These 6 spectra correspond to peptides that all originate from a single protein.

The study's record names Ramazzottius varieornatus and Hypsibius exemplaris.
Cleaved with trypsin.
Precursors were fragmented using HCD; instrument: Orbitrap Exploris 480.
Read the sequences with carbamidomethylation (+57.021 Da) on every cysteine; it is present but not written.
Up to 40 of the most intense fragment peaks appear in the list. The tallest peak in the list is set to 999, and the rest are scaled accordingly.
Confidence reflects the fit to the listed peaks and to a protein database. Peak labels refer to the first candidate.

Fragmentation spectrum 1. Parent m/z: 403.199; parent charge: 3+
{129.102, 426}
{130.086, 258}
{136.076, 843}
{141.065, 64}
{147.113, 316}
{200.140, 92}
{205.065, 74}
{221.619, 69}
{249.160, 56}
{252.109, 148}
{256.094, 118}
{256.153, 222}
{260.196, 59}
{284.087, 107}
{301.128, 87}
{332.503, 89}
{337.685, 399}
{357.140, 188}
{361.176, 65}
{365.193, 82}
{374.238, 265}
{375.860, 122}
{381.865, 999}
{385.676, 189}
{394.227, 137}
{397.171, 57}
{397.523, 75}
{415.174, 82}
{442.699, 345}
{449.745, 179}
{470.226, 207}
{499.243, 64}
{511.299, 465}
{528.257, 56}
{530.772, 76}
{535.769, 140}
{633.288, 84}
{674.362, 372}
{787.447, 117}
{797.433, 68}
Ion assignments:
mz,ion
129.102,y1-18
130.086,y1-17
136.076,Y immonium
141.065,b2-64
147.113,y1
205.065,b2
252.109,internal-HN
256.153,y4^2+
260.196,y2
301.128,internal-YH
337.685,y5^2+
357.140,b4-64
365.193,internal-HNL
374.238,y3
381.865,parent-64^3+
394.227,y6^2+
397.523,parent-17^3+
415.174,internal-YHN
449.745,y7-18^2+
470.226,b5-64
511.299,y4
528.257,internal-IYHN
530.772,y9^2+
633.288,b6-64
674.362,y5
787.447,y6
Matches: {"M[Oxidation]GSEIYHNLK": 0.99}

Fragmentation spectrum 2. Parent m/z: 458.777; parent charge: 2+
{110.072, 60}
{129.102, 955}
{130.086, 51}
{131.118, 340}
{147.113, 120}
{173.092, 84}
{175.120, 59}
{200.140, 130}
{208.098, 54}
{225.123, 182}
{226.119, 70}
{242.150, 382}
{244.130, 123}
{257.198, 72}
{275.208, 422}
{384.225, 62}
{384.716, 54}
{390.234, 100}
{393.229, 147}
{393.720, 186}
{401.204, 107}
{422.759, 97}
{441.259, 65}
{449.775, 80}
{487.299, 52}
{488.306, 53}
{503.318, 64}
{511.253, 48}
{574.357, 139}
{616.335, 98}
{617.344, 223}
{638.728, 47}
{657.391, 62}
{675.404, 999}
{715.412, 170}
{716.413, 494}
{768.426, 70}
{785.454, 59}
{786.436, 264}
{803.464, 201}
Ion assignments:
mz,ion
129.102,y1-18
130.086,y1-17
147.113,y1
173.092,internal-TA
225.123,b2-17
242.150,b2
244.130,internal-DK
257.198,y2-18
275.208,y2
390.234,y3
393.229,y7-18^2+
393.720,y7-17^2+
401.204,internal-TALD
449.775,parent-18^2+
503.318,y4
574.357,y5
657.391,y6-18
675.404,y6
785.454,y7-18
786.436,y7-17
803.464,y7
Matches: {"IQTALDKK": 0.99}

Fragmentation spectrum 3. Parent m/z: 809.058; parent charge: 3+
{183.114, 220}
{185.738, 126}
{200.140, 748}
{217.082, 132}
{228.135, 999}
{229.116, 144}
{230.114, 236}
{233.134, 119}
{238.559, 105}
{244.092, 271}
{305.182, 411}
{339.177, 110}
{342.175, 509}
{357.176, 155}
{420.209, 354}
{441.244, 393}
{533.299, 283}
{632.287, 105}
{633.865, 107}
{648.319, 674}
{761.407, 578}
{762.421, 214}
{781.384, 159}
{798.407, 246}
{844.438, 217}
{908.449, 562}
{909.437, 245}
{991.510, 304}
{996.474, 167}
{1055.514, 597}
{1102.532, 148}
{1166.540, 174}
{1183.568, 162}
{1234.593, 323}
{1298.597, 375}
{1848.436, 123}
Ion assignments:
mz,ion
200.140,a2
217.082,internal-SE
228.135,b2
229.116,internal-ID
230.114,internal-TQ
244.092,internal-DQ
305.182,y3
342.175,b3
357.176,internal-IDQ
420.209,y4
441.244,b4
533.299,y5
648.319,y6
761.407,y7
781.384,b7-17
798.407,b7
844.438,y8-64
908.449,y8
991.510,y9-64
996.474,b9-18
1055.514,y9
1166.540,y10-17
1183.568,y10
1234.593,y11-64
1298.597,y11
Matches: {"NLNVTQQSEIDQFM[Oxidation]IDLDGTK": 0.99}

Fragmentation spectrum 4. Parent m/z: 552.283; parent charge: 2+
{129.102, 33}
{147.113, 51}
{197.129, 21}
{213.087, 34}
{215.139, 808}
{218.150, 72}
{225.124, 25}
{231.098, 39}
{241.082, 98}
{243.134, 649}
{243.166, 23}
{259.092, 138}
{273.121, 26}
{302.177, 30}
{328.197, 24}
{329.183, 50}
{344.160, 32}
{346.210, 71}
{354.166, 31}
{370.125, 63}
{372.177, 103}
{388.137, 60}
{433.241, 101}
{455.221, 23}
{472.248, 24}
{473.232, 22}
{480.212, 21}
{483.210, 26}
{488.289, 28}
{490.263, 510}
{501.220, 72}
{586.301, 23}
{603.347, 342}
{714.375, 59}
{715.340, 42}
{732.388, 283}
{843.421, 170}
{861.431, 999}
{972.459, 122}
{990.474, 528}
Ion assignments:
mz,ion
129.102,y1-18
147.113,y1
215.139,a2
218.150,y2
225.124,b2-18
231.098,internal-EE-28
241.082,internal-EE-18
243.134,b2
259.092,internal-EE
273.121,internal-GSQ
302.177,y6^2+
328.197,y3-18
329.183,y3-17
344.160,internal-GSQA
346.210,y3
354.166,b3-18
370.125,internal-EEE-18
372.177,b3
388.137,internal-EEE
433.241,y4
472.248,y5-18
473.232,y5-17
483.210,b4-18
490.263,y5
501.220,b4
603.347,y6
714.375,y7-18
732.388,y7
843.421,y8-18
861.431,y8
972.459,y9-18
990.474,y9
Matches: {"IEEELGSQAK": 0.99}

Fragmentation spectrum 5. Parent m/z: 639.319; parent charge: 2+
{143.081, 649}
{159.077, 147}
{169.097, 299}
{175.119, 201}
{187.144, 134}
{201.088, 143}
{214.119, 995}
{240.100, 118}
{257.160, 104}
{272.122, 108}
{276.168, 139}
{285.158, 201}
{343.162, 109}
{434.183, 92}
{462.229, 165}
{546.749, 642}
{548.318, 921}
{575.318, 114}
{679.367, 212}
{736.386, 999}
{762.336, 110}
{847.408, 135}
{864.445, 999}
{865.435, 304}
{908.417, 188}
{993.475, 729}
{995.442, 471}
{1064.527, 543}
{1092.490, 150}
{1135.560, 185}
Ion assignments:
mz,ion
143.081,b2
175.119,y1
201.088,internal-AE
214.119,b3
257.160,a4
285.158,b4
343.162,internal-AAAE
548.318,y4
679.367,y5
736.386,y6
847.408,y7-17
864.445,y7
993.475,y8
1064.527,y9
1135.560,y10
Matches: {"AAAAEQGMPLYR": 0.99}

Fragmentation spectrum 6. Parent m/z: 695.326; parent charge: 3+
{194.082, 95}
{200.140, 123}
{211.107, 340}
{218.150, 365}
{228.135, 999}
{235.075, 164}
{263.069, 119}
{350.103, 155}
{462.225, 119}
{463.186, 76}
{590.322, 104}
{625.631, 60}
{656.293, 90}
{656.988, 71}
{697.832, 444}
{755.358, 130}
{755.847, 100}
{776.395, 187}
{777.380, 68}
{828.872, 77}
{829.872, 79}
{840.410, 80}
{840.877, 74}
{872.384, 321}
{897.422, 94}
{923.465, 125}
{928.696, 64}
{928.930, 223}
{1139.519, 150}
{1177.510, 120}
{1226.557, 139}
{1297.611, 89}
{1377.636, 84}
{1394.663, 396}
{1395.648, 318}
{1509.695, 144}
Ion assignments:
mz,ion
200.140,a2
211.107,b2-17
218.150,y2
228.135,b2
235.075,internal-SM[Oxidation]
263.069,internal-M[Oxidation]D
350.103,internal-SM[Oxidation]D
462.225,y4
463.186,internal-ISM[Oxidation]D
590.322,y5
697.832,y12^2+
755.358,y13^2+
776.395,y6
828.872,y14^2+
872.384,y15^2+
923.465,y7
928.930,y16^2+
1139.519,y9
1226.557,y10
1297.611,y11
1377.636,y12-17
1394.663,y12
1509.695,y13
Matches: {"VQISM[Oxidation]DPASSEFWKEDAK": 0.99}

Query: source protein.
Enolase (RvY_19000-1, A0A1D1WAD3, Ramazzottius varieornatus).

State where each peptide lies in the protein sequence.
NLNVTQQSEIDQFMIDLDGTK (81-101), AAAAEQGMPLYR (121-132), MGSEIYHNLK (184-193), VQISMDPASSEFWKEDAK (240-257), IQTALDKK (331-338), IEEELGSQAK (416-425).

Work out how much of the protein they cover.
79 of 435 residues covered (18%).